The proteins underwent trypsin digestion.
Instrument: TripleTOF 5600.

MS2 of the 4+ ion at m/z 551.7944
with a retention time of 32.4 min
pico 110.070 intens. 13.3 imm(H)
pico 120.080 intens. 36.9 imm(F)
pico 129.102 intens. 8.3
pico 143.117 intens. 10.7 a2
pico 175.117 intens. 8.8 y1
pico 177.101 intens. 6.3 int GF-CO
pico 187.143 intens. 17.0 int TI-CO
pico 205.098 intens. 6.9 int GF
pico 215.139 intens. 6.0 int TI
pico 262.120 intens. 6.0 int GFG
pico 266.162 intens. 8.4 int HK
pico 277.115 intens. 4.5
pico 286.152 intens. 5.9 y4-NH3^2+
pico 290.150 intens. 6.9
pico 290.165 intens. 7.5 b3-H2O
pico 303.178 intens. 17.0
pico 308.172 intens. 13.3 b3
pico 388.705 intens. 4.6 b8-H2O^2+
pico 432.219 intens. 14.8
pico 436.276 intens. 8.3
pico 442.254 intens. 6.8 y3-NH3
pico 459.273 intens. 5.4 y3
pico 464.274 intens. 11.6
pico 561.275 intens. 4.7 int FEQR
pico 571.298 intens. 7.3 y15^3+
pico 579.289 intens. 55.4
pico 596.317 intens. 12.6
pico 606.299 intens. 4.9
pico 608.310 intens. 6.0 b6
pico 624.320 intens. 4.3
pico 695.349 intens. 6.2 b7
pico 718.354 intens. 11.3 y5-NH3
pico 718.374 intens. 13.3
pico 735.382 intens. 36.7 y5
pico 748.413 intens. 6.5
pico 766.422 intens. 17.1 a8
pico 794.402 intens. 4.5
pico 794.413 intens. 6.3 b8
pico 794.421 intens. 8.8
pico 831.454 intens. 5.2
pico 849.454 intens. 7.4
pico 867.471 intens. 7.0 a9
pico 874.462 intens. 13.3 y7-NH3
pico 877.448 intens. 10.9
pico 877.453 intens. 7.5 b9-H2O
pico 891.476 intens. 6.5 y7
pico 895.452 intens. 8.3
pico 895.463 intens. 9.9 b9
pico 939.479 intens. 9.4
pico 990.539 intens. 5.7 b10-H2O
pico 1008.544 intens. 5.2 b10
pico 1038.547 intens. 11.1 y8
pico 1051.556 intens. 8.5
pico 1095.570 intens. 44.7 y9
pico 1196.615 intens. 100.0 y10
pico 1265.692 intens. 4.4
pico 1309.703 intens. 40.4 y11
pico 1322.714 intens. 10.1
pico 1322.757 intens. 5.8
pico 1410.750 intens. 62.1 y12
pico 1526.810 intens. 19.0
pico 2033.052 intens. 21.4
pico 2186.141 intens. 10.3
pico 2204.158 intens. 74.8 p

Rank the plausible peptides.
AVHKGDSVTITGFGVFEQRR
Conf.: 0.99
Close rivals: -

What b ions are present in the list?
b3, b6, b7, b8, b9 and b10.

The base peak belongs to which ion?
The ion observed at m/z 1196.615 is y10. It represents the last 10 residues (TGFGVFEQRR), charge 1+.

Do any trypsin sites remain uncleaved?
Missed cleavage count: 2; located after K4 and R19.

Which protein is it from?
DNA-binding protein HupB (hup, Q9ZHC5, Mycolicibacterium smegmatis), residues 35 to 54; it is shared, with other genes numbering 1.